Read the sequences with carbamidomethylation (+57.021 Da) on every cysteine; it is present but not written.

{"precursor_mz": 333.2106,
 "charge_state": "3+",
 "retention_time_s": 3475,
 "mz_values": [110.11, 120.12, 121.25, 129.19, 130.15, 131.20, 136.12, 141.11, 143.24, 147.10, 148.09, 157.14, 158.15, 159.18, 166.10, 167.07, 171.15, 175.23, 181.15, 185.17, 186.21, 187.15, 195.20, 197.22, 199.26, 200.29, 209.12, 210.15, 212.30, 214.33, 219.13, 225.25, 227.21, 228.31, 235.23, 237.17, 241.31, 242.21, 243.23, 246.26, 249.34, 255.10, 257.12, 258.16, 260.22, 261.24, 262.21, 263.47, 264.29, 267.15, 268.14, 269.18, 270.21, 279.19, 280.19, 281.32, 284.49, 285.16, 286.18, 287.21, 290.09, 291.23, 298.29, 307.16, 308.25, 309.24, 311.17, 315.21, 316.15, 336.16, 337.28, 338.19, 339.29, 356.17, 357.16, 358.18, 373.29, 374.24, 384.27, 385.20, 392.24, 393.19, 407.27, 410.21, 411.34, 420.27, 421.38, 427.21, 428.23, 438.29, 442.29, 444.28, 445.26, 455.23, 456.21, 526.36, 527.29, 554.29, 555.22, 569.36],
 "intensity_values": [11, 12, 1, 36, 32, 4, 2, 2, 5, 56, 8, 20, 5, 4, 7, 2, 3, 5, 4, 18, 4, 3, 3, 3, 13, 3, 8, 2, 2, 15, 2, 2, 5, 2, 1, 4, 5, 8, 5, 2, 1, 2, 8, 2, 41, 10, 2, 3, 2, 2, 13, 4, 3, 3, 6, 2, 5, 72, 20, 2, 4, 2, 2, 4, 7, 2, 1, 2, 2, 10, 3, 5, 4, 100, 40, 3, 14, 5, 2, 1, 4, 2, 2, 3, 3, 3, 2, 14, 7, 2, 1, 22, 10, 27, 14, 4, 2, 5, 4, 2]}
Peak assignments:
| m/z | ion |
|---|---|
| 147.10 | y1 |
| 260.22 | y2 |
| 373.29 | y3 |
| 444.28 | y4 |
| 285.16 | b2 |
| 356.17 | b3 |
| 455.23 | b4 |
| 554.29 | b5 |
| 129.19 | y1-H2O |
| 242.21 | y2-H2O |
| 257.12 | a2 |
| 110.11 | imm. H |
| 120.12 | imm. F |
Peptide candidates: {"FHAVVALLK": 0.99}
Chemical formula: C49H80N12O10 | Error: -2.1 ppm | Matched intensity: 47% | Cleavages seen: 7 of 8 | Species: Salmonella phage | Stretches of unproven order: F1-H2

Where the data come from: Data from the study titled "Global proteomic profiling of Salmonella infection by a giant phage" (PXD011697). Sample: Salmonella phage SPN3US. Experimental condition: material: cells; medium: M9CA medium with glucose. Proteins were proteolysed with trypsin. Instrument for these spectra: Orbitrap Fusion Lumos. Fragments were measured at unit resolution, so match them within 0.5 m/z.